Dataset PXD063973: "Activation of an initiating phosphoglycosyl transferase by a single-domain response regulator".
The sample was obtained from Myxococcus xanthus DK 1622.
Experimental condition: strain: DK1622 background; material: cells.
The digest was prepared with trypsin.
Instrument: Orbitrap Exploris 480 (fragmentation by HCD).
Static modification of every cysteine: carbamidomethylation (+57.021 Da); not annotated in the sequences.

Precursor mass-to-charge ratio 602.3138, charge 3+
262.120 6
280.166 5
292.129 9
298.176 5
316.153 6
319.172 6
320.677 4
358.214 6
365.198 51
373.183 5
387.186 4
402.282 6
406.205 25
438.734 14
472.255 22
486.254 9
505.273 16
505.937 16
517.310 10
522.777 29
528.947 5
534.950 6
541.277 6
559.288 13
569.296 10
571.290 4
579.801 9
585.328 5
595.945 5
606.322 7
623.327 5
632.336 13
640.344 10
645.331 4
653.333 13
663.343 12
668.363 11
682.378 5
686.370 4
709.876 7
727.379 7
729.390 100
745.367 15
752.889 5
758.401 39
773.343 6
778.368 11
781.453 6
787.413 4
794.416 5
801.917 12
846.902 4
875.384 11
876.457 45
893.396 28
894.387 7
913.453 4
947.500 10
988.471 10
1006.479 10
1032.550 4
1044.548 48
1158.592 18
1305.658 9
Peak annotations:
| m/z | ion |
|---|---|
| 319.172 | y3 +SGR |
| 406.205 | y4 +S |
| 505.273 | y5 +V |
| 606.322 | y6 +T |
| 663.343 | y7 +G |
| 778.368 | y8 +D |
| 893.396 | y9 +D |
| 1006.479 | y10 +I |
| 486.254 | b5 |
| 585.328 | b6 +V |
| 686.370 | b7 +T |
| 645.331 | y7-H2O |
| 875.384 | y9-H2O |
| 988.471 | y10-H2O |
| 668.363 | b7-H2O |
| 781.453 | b8-H2O |
| 316.153 | internal SDL |
| 387.186 | internal ASDL |
ID: VASDLVTIIDDGTVSSGR
Reliability: 0.99
Modifications: none; Bonds covered: 11 of 17; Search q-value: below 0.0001; Organism: Myxococcus xanthus; Neutral mass: 1803.920 Da; Order taken from the database: V1-L5, S16-R18
Probably mixed in: GFSPLFNPAFPDDVKR [z=3] - b3 292.129, y3 402.282, y4 517.310, y5 632.336, y6 729.390, y7 876.457, y8 947.500, y9 1044.548, y10 1158.592, y11 1305.658